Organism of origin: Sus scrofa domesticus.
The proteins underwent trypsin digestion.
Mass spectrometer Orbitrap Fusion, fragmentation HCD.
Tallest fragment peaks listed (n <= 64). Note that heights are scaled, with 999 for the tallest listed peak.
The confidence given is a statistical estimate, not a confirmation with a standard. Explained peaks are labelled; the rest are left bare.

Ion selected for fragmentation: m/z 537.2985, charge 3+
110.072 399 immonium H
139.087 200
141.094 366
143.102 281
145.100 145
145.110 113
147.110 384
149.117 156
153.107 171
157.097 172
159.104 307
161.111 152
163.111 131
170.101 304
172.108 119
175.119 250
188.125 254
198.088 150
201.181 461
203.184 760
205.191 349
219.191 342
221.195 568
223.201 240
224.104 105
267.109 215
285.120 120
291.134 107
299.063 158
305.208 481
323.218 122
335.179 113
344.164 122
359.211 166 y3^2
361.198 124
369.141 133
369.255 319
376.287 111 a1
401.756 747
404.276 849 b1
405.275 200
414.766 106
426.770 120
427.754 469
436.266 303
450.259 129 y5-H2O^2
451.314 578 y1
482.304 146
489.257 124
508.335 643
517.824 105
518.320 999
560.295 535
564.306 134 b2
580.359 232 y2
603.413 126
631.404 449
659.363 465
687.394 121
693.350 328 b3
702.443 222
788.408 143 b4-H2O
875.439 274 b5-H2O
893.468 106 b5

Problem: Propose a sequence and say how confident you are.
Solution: [iTRAQ8plex]-VC[Carbamidomethyl]ELSHEK[iTRAQ8plex]
Probability correct: 99%

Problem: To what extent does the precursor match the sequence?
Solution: The mass error is -1.1 ppm, as the calculated m/z is 537.2991.

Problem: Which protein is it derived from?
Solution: Titin (A0A480SN35), residues 6369 to 6376; number of other genes with the same peptide: 18.